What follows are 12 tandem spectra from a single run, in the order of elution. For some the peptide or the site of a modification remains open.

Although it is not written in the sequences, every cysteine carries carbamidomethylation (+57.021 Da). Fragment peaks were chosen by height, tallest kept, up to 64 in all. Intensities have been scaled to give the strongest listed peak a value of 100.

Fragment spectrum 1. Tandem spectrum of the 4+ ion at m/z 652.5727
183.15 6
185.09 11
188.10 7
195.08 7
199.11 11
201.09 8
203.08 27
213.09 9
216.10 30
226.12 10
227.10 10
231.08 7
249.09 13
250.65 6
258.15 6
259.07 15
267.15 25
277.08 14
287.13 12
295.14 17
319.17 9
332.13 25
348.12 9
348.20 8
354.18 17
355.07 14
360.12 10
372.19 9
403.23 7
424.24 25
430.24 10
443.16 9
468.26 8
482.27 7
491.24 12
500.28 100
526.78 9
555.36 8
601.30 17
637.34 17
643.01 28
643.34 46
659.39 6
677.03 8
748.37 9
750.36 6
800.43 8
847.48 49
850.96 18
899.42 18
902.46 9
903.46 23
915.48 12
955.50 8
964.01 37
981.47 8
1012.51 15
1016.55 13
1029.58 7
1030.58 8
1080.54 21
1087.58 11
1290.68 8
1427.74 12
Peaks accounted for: 403.23 (y4); 500.28 (y5 +P); 250.65 (y5++); 637.34 (y6 +H); 319.17 (y6++); 847.48 (y8 +PL); 424.24 (y8++); 850.96 (y16++); 915.48 (y17++ +E); 964.01 (y18++ +P); 643.01 (y18+++); 203.08 (b2 +MA); 332.13 (b3 +E); 258.15 (y2-NH3); 955.50 (y18-NH3++); 226.12 (int(PGA)); 348.12 (int(AEM[+15.9949])); 348.20 (int(PLH)); 354.18 (int(PGAQ)); 643.34 (y18+++ isotope)
Top candidate: MAEM[+15.9949]TTPENADRLQGVPLHPGAQK
Confidence in the match: highly likely
Other possibilities: M[+15.9949]AEMTTPENADRLQGVPLHPGAQK, less likely
PTMs: oxidation on M4
Share of listed intensity explained: 48%
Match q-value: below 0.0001

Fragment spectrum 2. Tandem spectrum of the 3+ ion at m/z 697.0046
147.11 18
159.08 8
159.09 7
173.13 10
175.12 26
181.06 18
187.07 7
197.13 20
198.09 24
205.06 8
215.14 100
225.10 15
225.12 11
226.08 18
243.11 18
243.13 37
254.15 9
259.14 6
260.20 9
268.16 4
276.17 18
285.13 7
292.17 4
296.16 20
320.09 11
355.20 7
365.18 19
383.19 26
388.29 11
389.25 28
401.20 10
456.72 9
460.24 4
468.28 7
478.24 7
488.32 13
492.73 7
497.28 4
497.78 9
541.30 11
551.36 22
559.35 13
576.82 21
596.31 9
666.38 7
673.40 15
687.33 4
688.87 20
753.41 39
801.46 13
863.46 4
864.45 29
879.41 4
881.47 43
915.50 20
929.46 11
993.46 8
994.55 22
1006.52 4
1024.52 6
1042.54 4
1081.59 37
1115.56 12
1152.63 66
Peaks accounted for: 175.12 (y1 +R); 879.41 (y8); 993.46 (y9 +N); 205.06 (b2 +GM[+15.9949]); 320.09 (b3 +D); 456.72 (b8++); 497.28 (y5-CH4SO); 929.46 (y9-CH4SO); 1042.54 (y10-CH4SO)
Top candidate: GM[+15.9949]DVLKDHAINGFNAM[+15.9949]PAR
Confidence in the match: highly likely
PTMs: oxidation on M2 and oxidation on M16
Share of listed intensity explained: 8%
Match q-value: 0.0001
Likely co-fragmented peptide: EIASLQSDYKLK, 2+, precursor 697.88. Ions: 147.11 (y1); 243.13 (b2); 260.20 (y2); 388.29 (y3); 401.20 (b4); 551.36 (y4); 666.38 (y5); 753.41 (y6); 881.47 (y7); 994.55 (y8); 1081.59 (y9); 1152.63 (y10)

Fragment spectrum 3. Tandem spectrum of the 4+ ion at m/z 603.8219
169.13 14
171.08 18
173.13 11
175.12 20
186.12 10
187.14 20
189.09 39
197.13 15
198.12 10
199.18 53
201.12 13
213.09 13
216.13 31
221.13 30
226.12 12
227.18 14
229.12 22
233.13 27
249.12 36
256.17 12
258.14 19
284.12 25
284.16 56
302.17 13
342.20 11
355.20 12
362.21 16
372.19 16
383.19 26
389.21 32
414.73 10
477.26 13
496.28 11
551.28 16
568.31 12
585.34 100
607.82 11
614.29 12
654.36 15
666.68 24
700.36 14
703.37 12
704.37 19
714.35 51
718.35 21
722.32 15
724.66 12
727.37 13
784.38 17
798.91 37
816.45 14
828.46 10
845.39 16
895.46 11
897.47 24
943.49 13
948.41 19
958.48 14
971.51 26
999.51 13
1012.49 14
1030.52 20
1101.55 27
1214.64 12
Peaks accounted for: 389.21 (y3 +NQK); 585.34 (y5 +PV); 700.36 (y6 +D); 828.46 (y7 +K); 414.73 (y7++); 943.49 (y8 +D); 1030.52 (y9 +S); 1101.55 (y10 +A); 551.28 (y10++); 1214.64 (y11 +I); 607.82 (y11++); 798.91 (y15++); 999.51 (y19++); 666.68 (y19+++); 704.37 (y20+++ +I); 189.09 (b2 +ST); 302.17 (b3 +I); 258.14 (y2-NH3); 372.19 (y3-NH3); 568.31 (y5-NH3); 897.47 (y17-H2O++); 171.08 (b2-H2O); 284.16 (b3-H2O); 169.13 (int(PV-CO)); 197.13 (int(PV)); 198.12 (int(SK-H2O)); 199.18 (int(II-CO)); 201.12 (int(ID-CO)); 213.09 (int(PD)); 216.13 (int(SK)); 227.18 (int(II)); 229.12 (int(ID)); 284.12 (int(PDA)); 342.20 (int(IID)); 383.19 (int(PDAV)); 496.28 (int(PDAVI))
Top candidate: STIIDASKPDAVIASDKDPVNQK
Confidence in the match: almost certain
PTMs: none
Share of listed intensity explained: 62%
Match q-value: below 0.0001

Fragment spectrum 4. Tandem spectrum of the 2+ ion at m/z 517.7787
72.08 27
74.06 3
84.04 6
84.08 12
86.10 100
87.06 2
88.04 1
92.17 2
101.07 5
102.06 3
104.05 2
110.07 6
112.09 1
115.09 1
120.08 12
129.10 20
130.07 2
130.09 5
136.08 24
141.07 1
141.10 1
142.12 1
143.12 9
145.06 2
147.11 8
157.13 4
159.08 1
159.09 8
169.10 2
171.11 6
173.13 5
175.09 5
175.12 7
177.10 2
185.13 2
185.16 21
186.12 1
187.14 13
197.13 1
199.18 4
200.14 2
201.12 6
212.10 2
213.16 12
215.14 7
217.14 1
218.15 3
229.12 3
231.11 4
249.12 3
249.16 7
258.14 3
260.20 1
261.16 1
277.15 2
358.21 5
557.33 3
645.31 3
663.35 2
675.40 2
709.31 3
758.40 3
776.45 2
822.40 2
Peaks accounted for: 175.12 (y1 +R); 709.31 (y6); 822.40 (y7 +L); 213.16 (b2 +VL); 645.31 (y6-CH4SO); 758.40 (y7-CH4SO); 185.16 (a2); 143.12 (int(LG-CO)); 171.11 (int(LG)); 72.08 (imm V); 86.10 (imm L/I); 104.05 (imm M); 112.09 (imm R-NH3)
Top candidate: VLLGGCLM[+15.9949]R
Confidence in the match: highly likely
PTMs: oxidation on M8
Share of listed intensity explained: 46%
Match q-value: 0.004

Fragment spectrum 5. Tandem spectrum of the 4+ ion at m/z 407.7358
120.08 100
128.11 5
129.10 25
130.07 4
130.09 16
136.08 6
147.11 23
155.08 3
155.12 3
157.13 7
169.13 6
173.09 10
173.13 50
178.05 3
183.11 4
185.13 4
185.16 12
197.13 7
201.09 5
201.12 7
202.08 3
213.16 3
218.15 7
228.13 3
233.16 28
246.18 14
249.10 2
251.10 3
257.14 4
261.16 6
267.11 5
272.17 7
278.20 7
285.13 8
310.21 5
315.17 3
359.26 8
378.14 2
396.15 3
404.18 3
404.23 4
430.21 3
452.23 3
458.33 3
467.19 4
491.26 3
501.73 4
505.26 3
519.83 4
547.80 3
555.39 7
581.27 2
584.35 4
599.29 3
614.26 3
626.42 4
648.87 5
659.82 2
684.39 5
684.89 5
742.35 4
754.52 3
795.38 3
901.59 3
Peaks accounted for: 147.11 (y1 +K); 246.18 (y2 +V); 359.26 (y3 +I); 458.33 (y4 +V); 555.39 (y5 +P); 278.20 (y5++); 626.42 (y6 +A); 754.52 (y7 +K); 901.59 (y8 +F); 519.83 (y9++ +H); 584.35 (y10++ +E); 648.87 (y11++ +E); 684.39 (y12++ +A); 261.16 (b2 +FL); 129.10 (y1-H2O); 130.09 (y1-NH3); 233.16 (a2); 157.13 (int(LA-CO)); 169.13 (int(PV-CO)); 173.09 (int(AE-CO)); 185.13 (int(LA)); 185.16 (int(VI-CO)); 197.13 (int(PV)); 201.09 (int(AE)); 213.16 (int(VI)); 249.10 (int(EH-H2O)); 257.14 (int(HF-CO)); 267.11 (int(EH)); 285.13 (int(HF)); 310.21 (int(PVI)); 378.14 (int(EEH-H2O)); 396.15 (int(EEH)); 467.19 (int(AEEH)); 120.08 (imm F); 684.89 (y12++ isotope)
Top candidate: FLAEEHFKAPVIVK
Confidence in the match: almost certain
PTMs: none
Share of listed intensity explained: 70%
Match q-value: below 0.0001

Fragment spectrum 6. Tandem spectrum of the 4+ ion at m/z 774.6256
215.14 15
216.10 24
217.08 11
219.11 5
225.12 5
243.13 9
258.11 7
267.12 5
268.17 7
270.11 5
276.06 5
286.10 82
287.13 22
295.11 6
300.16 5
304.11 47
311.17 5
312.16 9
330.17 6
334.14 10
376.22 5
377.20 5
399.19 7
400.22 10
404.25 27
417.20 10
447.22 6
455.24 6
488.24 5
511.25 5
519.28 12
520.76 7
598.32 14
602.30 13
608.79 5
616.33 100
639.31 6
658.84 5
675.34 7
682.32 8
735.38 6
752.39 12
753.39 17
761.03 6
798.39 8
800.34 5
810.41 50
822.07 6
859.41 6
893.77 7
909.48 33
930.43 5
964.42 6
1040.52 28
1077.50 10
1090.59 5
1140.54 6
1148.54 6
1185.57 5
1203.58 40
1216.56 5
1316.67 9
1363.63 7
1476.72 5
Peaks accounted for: 1140.54 (y20++); 798.39 (y21+++ +I); 1203.58 (b10); 602.30 (b10++); 1185.57 (b10-H2O)
Top candidate: [-17.0265]-QNYKWISNVSFGDLDMNLSYIYTGKR
Confidence in the match: about even
Other possibilities: SSELSQALCDNKIDAFIYMVGHPNGSIK selected as M+1, less likely

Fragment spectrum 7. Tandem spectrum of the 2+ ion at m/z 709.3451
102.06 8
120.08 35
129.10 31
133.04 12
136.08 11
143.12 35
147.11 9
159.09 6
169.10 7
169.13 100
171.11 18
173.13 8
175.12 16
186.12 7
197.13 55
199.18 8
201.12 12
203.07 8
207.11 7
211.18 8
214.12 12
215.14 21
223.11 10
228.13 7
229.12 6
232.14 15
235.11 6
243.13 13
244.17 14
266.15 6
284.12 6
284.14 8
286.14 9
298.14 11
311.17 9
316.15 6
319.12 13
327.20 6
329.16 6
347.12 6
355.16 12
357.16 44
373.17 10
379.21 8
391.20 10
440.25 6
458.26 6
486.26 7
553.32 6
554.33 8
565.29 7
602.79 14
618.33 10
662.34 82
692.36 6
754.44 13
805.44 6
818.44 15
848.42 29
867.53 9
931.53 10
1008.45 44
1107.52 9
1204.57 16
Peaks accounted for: 175.12 (y1 +R); 232.14 (y2 +G); 379.21 (y3 +F); 565.29 (y4 +W); 662.34 (y5 +P); 848.42 (y6 +W); 1008.45 (y7 +C); 1107.52 (y8 +V); 1204.57 (y9 +P); 602.79 (y9++); 214.12 (b3 +GGV); 311.17 (b4 +P); 186.12 (a3); 357.16 (int(PVC)); 120.08 (imm F); 133.04 (imm C(cam)); 159.09 (imm W)
Top candidate: GGVPVCWPWFGR
Confidence in the match: almost certain
PTMs: only the fixed ones
Share of listed intensity explained: 37%
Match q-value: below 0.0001

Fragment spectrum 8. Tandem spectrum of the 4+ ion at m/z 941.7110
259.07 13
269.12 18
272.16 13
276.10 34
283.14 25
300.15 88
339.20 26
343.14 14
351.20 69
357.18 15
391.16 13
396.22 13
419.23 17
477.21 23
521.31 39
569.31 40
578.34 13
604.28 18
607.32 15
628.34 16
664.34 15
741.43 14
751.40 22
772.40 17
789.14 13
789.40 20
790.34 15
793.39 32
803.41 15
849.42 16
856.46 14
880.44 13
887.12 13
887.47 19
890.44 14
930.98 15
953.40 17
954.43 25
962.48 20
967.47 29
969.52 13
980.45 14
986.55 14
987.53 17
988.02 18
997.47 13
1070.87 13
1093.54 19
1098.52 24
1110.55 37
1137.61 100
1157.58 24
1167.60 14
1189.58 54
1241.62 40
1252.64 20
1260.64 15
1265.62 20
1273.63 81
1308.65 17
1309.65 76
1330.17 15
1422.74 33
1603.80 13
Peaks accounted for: 887.47 (y7); 986.55 (y8 +V); 1603.80 (y14); 930.98 (y17++ +ASV); 987.53 (y18++ +L); 628.34 (b6); 741.43 (b7 +I); 856.46 (b8 +D); 969.52 (y8-NH3); 793.39 (y14-H2O++)
Top candidate: VRGDTVIDCECTAEAILASVTDSQSVVFQHTVQK
Confidence in the match: about even

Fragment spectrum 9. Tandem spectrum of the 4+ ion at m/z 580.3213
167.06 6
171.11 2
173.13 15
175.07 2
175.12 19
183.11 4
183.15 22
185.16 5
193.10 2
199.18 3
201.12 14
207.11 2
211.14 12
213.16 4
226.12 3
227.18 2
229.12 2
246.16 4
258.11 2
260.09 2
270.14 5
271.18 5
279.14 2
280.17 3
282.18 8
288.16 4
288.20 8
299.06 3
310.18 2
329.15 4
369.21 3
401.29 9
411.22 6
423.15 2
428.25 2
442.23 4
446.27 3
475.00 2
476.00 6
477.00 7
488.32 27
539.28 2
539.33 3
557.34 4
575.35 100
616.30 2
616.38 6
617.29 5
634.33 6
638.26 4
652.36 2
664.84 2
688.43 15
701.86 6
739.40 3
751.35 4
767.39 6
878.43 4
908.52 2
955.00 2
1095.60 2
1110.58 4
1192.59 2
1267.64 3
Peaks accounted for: 175.12 (y1 +R); 288.20 (y2 +L); 401.29 (y3 +L); 488.32 (y4 +S); 575.35 (y5 +S); 688.43 (y6 +I); 908.52 (y8 +GY); 1110.58 (y10 +SD); 201.12 (b2 +LS); 739.40 (b7); 1095.60 (b10 +LDK); 271.18 (y2-NH3); 557.34 (y5-H2O); 183.11 (b2-H2O); 280.17 (b3-H2O); 173.13 (a2); 175.07 (int(SS)); 183.15 (int(PI-CO)); 199.18 (int(LL-CO)); 211.14 (int(PI)); 227.18 (int(LL)); 229.12 (int(LD)); 258.11 (int(EQ)); 260.09 (int(SDG)); 270.14 (int(ISS-H2O)); 282.18 (int(PIA)); 288.16 (int(ISS)); 329.15 (int(AEQ)); 369.21 (int(SPIA)); 411.22 (int(PIAE)); 423.15 (int(SDGY)); 442.23 (int(IAEQ)); 539.28 (int(PIAEQ)); 652.36 (int(PIAEQL))
Top candidate: LSPIAEQLDKISDGYISSLLR
Confidence in the match: almost certain
PTMs: none
Share of listed intensity explained: 75%
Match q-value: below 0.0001

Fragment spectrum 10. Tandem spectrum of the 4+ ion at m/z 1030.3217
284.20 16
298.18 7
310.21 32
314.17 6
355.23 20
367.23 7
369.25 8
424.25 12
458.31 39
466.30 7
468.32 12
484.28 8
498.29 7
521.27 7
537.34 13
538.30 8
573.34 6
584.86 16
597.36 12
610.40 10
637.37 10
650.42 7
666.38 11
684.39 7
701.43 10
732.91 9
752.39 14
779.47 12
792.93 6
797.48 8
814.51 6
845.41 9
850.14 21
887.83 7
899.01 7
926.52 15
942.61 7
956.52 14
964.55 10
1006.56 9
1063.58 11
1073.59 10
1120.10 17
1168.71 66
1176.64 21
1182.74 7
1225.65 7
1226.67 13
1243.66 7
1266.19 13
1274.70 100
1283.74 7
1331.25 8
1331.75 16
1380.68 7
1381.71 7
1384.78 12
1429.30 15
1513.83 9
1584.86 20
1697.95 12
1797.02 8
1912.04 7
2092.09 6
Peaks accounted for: 458.31 (y4); 573.34 (y5 +D); 701.43 (y6 +K); 814.51 (y7 +I); 942.61 (y8 +K); 1168.71 (y10 +PE); 584.86 (y10++); 1283.74 (y11 +D); 1384.78 (y12 +T); 1513.83 (y13 +E); 1584.86 (y14 +A); 792.93 (y14++); 1697.95 (y15 +I); 1797.02 (y16 +V); 899.01 (y16++); 1912.04 (y17 +D); 956.52 (y17++); 1120.10 (y20++ +NNV); 1176.64 (y21++ +I); 1274.70 (y23++ +PV); 850.14 (y23+++); 1331.25 (y24++ +L); 887.83 (y24+++); 1429.30 (y26++ +PV); 284.20 (b3 +LAV); 355.23 (b4 +A); 468.32 (b5 +L); 597.36 (b6 +E); 684.39 (b7 +S); 797.48 (b8 +I); 926.52 (b9 +E); 1073.59 (b10 +F); 1266.19 (y23-NH3++); 666.38 (b7-H2O); 779.47 (b8-H2O); 1243.66 (b12-H2O); 298.18 (int(TPV)); 310.21 (int(PVL)); 314.17 (int(ALE)); 424.25 (int(PVIN)); 538.30 (int(PVINN)); 637.37 (int(PVINNV)); 1331.75 (y24++ isotope)
Top candidate: LAVALESIEFSTPVLPVINNVDVIAETDPEKIKDALVR
Confidence in the match: almost certain
PTMs: none
Share of listed intensity explained: 79%
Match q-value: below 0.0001

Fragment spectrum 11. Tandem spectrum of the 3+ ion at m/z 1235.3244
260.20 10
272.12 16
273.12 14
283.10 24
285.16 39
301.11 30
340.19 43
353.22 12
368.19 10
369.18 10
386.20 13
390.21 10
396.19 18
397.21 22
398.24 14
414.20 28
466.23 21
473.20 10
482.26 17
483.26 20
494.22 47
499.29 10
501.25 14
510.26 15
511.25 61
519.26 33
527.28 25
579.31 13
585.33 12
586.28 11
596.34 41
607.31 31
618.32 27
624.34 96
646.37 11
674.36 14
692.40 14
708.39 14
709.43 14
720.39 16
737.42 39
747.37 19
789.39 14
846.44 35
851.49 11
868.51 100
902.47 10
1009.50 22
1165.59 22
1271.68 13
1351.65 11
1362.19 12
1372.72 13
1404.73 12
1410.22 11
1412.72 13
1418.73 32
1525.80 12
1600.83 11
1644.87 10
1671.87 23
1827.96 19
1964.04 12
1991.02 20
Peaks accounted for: 868.51 (y8); 390.21 (b3 +FNK); 519.26 (b4 +E); 618.32 (b5 +V); 747.37 (b6 +E); 846.44 (b7 +V); 1009.50 (b8 +Y); 1165.59 (b10 +GV); 1351.65 (b12 +AD); 1362.19 (b25++); 1418.73 (b26++ +I); 851.49 (y8-NH3); 501.25 (b4-H2O); 1410.22 (b26-NH3++); 283.10 (int(EGN-H2O)); 285.16 (int(GNL)); 301.11 (int(EGN)); 340.19 (int(PIE)); 397.21 (int(PIEG)); 398.24 (int(GNLL)); 414.20 (int(IEGN)); 511.25 (int(PIEGN)); 624.34 (int(PIEGNL))
Top candidate: FNKEVEVYGVADLTANALIDAADRFIPIEGNLLL
Confidence in the match: highly likely
PTMs: none
Share of listed intensity explained: 51%
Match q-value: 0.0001

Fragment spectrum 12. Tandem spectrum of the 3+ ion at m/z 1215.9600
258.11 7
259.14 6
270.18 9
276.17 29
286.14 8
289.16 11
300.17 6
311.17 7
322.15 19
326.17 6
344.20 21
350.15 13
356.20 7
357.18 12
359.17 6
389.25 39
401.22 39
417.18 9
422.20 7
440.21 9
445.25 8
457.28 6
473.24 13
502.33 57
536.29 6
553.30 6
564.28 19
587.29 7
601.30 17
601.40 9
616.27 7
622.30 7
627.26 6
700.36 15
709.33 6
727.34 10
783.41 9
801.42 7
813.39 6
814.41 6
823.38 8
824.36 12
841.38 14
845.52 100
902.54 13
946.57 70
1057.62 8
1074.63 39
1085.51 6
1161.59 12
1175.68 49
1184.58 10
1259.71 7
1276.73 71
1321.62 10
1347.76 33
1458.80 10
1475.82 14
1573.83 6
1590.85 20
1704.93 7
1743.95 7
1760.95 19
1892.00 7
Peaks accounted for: 276.17 (y2 +TR); 389.25 (y3 +L); 502.33 (y4 +L); 601.40 (y5 +V); 845.52 (y7 +PF); 946.57 (y8 +T); 1074.63 (y9 +Q); 1175.68 (y10 +T); 1276.73 (y11 +T); 1347.76 (y12 +A); 1475.82 (y13 +Q); 1590.85 (y14 +D); 1760.95 (y16 +GL); 1892.00 (y17 +M); 401.22 (b3 +TLW); 564.28 (b4 +Y); 841.38 (b6 +YN); 1085.51 (b8 +PF); 1184.58 (b9 +V); 259.14 (y2-NH3); 1259.71 (y11-NH3); 1458.80 (y13-NH3); 1573.83 (y14-NH3); 709.33 (b5-H2O); 823.38 (b6-H2O); 824.36 (b6-NH3); 536.29 (a4); 813.39 (a6); 258.11 (int(EQ)); 286.14 (int(GLD)); 300.17 (int(LW)); 322.15 (int(WY-CO)); 344.20 (int(PFV)); 350.15 (int(WY)); 357.18 (int(VEQ)); 359.17 (int(NPF)); 417.18 (int(MGLD)); 445.25 (int(VTLM)); 457.28 (int(PFVL)); 473.24 (int(PFVE)); 601.30 (int(PFVEQ)); 627.26 (int(WYYN)); 700.36 (int(PFVEQV))
Top candidate: TLWYYNPFVEQVTLMGLDQATTQTPFVLLTR
Confidence in the match: almost certain
PTMs: none
Share of listed intensity explained: 84%
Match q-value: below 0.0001

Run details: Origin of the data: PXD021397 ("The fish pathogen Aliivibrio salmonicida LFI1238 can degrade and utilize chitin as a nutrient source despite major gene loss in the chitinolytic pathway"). The origin of the sample is Aliivibrio salmonicida LFI1238. Sample details: strain: LFI1238; medium: minimal medium with 1% beta-chitin as sole carbon source; time: mid-exponential phase. For digestion, trypsin was used. Acquisition: HCD on Q Exactive.